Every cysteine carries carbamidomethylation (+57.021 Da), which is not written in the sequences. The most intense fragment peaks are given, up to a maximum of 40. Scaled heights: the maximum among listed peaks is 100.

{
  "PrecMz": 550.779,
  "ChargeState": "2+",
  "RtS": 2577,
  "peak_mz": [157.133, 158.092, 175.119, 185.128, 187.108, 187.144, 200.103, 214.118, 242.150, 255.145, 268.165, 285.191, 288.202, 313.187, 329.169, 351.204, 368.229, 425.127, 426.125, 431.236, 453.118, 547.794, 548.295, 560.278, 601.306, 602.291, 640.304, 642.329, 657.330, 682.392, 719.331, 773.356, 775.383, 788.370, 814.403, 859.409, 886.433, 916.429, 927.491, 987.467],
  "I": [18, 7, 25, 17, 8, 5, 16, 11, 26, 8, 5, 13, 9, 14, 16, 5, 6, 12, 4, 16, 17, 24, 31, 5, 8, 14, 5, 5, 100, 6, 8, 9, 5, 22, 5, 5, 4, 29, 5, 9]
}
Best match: LAGAMPEGQAR
Certainty: confident
PTMs: none
Elemental formula: C45H77N15O15S
Matched intensity: 62%
Bond coverage: 8 of 10
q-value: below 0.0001
From protein: Transcriptional regulator, LysR family (SPO3379, Q5LN33)
Protein positions: 190-200
Peak annotations: 157.133 a2; 158.092 y1-NH3; 175.119 y1; 185.128 b2; 200.103 int(QA); 242.150 b3; 285.191 a4; 313.187 b4; 329.169 y6++; 431.236 y4; 560.278 y5; 640.304 y6-NH3; 657.330 y6; 788.370 y7; 859.409 y8; 916.429 y9; 987.467 y10

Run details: Species in the dataset: Alteromonas macleodii and Ruegeria pomeroyi DSS-3. Conditions of this sample: strain: DSS-3; material: cells; medium: acetate. Enzymatic digestion was performed using trypsin. MS used: Orbitrap Fusion.